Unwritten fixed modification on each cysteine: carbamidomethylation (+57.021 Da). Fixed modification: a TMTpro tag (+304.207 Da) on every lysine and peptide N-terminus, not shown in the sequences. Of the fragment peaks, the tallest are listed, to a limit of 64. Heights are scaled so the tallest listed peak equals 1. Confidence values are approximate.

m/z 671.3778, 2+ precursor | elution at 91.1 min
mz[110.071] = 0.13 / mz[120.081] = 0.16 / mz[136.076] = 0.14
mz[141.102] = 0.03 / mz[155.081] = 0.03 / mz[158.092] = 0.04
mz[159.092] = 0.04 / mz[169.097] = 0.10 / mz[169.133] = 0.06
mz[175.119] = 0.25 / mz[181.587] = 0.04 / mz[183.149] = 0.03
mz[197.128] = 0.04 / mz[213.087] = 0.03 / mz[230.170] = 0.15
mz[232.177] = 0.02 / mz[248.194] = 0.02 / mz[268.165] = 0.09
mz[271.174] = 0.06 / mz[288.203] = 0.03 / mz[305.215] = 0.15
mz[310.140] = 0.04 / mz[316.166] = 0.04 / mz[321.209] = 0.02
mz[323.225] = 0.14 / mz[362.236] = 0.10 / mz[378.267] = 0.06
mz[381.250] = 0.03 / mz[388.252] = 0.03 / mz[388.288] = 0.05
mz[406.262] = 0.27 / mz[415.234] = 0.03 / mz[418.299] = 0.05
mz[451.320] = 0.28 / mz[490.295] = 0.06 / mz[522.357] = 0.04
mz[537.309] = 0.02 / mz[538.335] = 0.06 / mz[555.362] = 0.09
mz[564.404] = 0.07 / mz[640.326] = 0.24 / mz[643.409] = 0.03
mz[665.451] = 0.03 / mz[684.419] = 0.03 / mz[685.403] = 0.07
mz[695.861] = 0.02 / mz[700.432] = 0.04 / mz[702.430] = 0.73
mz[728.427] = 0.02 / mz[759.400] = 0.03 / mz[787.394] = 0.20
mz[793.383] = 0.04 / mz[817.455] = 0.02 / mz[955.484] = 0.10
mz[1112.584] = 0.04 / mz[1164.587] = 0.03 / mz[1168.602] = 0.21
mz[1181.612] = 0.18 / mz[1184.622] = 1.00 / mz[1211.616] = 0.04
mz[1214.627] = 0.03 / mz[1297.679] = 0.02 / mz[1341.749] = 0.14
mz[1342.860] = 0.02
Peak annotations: immonium F at 120.081, immonium Y at 136.076, y1-NH3 at 158.092, y1 at 175.119, internal-PAV at 268.165, y2-NH3 at 271.174, y2 at 288.203, tag ion at 305.215, internal-FPA at 316.166, b1 at 362.236, internal-PAVL at 381.250, internal-FPAV at 415.234, y5-NH3 at 538.335, y5 at 555.362, b3 at 640.326, y6-NH3 at 685.403, y6 at 702.430, a4 at 759.400, b4 at 787.394, y7 at 817.455, b6 at 955.484, parent at 1341.749
Proposed peptide: GYDFPAVLR
Reliability: 0.99
Monoisotopic mass: 1340.7413 Da | Mass error: -0.2 ppm | Intensity explained: 43% | Bond coverage: 7 of 8 | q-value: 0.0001 | Species: Mus musculus

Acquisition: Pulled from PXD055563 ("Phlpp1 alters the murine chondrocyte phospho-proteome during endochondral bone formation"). Sampled organism(s): Mus musculus. Experimental condition: material: chondrocytes; extract: total protein (unenriched); fraction: 08. Proteins were cut into peptides with trypsin. The measurements were made on Orbitrap Fusion Lumos.